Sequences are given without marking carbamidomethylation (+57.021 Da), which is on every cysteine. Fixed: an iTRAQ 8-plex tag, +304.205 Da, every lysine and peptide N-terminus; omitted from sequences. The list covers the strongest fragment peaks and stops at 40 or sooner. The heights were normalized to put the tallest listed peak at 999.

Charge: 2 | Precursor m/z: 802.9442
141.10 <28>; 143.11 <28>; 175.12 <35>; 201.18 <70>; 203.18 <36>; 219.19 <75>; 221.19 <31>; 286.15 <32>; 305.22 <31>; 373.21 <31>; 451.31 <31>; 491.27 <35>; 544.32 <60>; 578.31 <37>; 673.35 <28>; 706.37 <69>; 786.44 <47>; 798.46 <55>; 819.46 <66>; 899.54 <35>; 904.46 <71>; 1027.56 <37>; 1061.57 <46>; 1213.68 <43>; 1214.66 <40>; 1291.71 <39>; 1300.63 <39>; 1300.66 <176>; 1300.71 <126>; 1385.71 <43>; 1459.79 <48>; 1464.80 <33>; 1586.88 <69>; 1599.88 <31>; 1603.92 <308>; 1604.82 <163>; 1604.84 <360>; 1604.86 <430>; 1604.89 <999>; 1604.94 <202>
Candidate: SGEQIIEIQQR
Posterior probability: 90%
Elemental formula: C61[13C]7H117N20[15N]O23
Theoretical neutral mass: 1603.8836 Da
Mass error: -6.1 ppm
Precursor neutral mass: 1603.874 Da
Order not shown by the fragments: S1-E3, I6-E7, I8-Q10
Marked peaks:
175.12 y1 +R
544.32 y4 +IQQ
786.44 y6 +IE
899.54 y7 +I
578.31 b3 +SGE
706.37 b4 +Q
819.46 b5 +I
1061.57 b7 +IE
286.15 y2-NH3
1604.89 prec

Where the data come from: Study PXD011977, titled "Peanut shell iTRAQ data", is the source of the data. Derived from Arachis hypogaea. The protease used was trypsin. Measurements were performed with TripleTOF 5600 as the instrument.